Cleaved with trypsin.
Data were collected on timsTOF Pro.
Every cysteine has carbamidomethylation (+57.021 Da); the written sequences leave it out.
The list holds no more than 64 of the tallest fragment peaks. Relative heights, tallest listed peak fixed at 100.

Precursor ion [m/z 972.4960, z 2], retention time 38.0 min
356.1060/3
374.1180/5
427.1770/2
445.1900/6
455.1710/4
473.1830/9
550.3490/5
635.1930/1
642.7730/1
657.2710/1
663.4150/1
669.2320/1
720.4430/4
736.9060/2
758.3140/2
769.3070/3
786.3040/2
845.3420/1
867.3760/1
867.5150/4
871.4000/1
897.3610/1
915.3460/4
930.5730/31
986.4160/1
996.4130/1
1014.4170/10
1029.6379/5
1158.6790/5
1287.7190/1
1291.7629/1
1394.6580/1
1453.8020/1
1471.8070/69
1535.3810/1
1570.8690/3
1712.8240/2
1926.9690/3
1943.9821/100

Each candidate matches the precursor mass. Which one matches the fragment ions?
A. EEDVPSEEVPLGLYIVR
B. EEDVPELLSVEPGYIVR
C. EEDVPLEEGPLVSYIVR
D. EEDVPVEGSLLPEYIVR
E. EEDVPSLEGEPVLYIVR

Which one? A, EEDVPSEEVPLGLYIVR.

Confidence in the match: 0.99
What each peak is:
b3-H2O: 356.1060
b3: 374.1180
a4: 445.1900
b4-H2O: 455.1710
b4: 473.1830
b6: 657.2710
y5: 663.4150
y6: 720.4430
a7: 758.3140
b7: 786.3040
b8: 915.3460
y8: 930.5730
b9-H2O: 996.4130
b9: 1014.4170
y9: 1029.6379
y10: 1158.6790
y11: 1287.7190
b13: 1394.6580
y13-H2O: 1453.8020
y13: 1471.8070
y14: 1570.8690
prec: 1943.9821